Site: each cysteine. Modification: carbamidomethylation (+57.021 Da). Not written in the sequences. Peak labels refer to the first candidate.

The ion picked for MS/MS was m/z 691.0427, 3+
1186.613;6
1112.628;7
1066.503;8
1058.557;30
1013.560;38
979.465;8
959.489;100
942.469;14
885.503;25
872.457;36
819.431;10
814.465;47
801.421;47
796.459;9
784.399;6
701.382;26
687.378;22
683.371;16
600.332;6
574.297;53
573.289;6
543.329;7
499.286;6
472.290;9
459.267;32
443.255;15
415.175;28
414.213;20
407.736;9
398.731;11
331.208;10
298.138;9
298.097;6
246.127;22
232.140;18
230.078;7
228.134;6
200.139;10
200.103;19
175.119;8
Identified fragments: 959.489 y9+, 574.297 y5+, 814.465 b8+, 801.421 y7+, 1013.560 b10+, 872.457 y8+, 459.267 y4+, 1058.557 y10+, 701.382 b7+, 885.503 b9+, 687.378 y6+, 200.103 int AQ, 232.140 y2+, 683.371 b7-H2O+, 443.255 b9++, 942.469 y9-NH3+, 398.731 b8-H2O++, 331.208 y3+, 200.139 int QV-CO, 407.736 b8++, 796.459 b8-H2O+, 175.119 y1+, 1112.628 b11+, 1186.613 y11+, 499.286 b5+, 228.134 int QV, 600.332 b6+, 784.399 y7-NH3+
Best candidate: KIAADTTLAQVSANIDQVGR
Conf.: high, 99%
Modified residues: none
Calculated mass: 2070.1069 Da
Precursor mass error: -0.3 ppm
Explained intensity: 82%
Bond coverage: 15 of 19
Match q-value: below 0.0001
Protein: Uncharacterized protein (NEMVEDRAFT_v1g105798, A7S5Z1)
Position in protein: 23-42
Species: Nematostella vectensis
Order not shown by the fragments: K1-D5

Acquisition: Sample source (organism): Nematostella vectensis. Digestion of the proteins employed trypsin. MS instrument: Q Exactive | fragmentation: HCD.